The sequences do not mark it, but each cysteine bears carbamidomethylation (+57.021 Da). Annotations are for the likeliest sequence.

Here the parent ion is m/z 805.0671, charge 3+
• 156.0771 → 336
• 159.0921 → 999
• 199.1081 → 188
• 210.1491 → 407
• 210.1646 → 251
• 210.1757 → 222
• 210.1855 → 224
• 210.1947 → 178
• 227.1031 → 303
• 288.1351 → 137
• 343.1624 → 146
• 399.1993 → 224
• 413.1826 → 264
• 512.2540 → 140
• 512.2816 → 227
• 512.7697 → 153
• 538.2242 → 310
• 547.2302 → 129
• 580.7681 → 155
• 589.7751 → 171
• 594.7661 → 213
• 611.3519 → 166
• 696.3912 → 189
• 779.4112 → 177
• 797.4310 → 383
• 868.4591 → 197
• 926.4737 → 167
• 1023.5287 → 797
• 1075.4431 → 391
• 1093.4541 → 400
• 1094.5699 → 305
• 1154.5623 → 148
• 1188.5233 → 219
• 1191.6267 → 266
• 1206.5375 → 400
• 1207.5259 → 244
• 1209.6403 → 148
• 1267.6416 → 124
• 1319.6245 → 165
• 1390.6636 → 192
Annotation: 159.0921 [W immonium], 1023.5287 [y9], 1093.4541 [b10], 1206.5375 [b11], 1075.4431 [b10-H2O], 797.4310 [y7], 156.0771 [y1], 538.2242 [b10-H2O^2], 1094.5699 [y10], 227.1031 [internal PE], 413.1826 [internal PEW], 512.2816 [y5], 399.1993 [y4], 1188.5233 [b11-H2O], 594.7661 [b11-H2O^2], 1390.6636 [b13], 199.1081 [internal PE-CO], 926.4737 [y8], 611.3519 [y6], 1319.6245 [b12], 512.2540 [internal PEWV], 288.1351 [b3-H2O], 547.2302 [b10^2]
Leading candidate: FTGQHFCGGTLIAPEWVLTAAH
Estimated confidence: 90%
Elemental formula: C111H161N29O30S
Error: +4.5 ppm
Protein: Plasminogen (Plg, P20918)
Organism: Mus musculus
Peptide ends: one end was not made by the enzyme
Order taken from the database: F1-T10, T19-A21

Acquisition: The sample was sourced from Mus musculus. Sample conditions: material: cerebrospinal fluid. Peptides were produced with trypsin as the protease. Mass spectrometer: Q Exactive HF. Fragmentation method: HCD.